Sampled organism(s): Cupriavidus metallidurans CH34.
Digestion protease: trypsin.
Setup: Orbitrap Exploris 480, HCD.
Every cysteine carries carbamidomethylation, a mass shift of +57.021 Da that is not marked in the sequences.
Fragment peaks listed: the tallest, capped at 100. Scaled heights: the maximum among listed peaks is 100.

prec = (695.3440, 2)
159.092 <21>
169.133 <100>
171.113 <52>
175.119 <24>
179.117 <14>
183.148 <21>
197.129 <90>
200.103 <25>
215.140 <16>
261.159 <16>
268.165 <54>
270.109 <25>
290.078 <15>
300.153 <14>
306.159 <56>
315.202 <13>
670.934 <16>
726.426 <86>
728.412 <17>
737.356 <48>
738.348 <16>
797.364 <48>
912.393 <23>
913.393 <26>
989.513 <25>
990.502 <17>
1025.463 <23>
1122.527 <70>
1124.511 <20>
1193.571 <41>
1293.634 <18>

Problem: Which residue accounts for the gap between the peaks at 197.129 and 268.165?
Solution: Peak-to-peak difference 71.036; matches alanine (A), residue mass 71.037.

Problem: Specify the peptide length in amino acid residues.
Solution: Length: 12 residues.

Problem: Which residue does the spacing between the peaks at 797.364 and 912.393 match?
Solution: The observed gap, 115.029, agrees with the residue mass of aspartate (D), 115.027.

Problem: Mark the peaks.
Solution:
169.133 → a2
171.113 → internal VA
175.119 → y1
179.117 → b2-H2O
197.129 → b2
268.165 → b3
306.159 → y2
797.364 → y6
912.393 → y7
913.393 → y7 iso1
1025.463 → y8
1122.527 → y9
1193.571 → y10

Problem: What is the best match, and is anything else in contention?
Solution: PVAPIDTFQDMR (99%)

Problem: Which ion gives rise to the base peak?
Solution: The ion a2 gives the peak at m/z 169.133; it corresponds to the first 2 residues (PV), charge 1+, minus CO.

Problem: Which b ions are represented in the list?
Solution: b2 and b3.

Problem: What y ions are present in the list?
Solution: y1, y2, y6, y7, y8, y9 and y10.

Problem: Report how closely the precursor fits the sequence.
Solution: Calc. m/z 695.3452, error -1.7 ppm.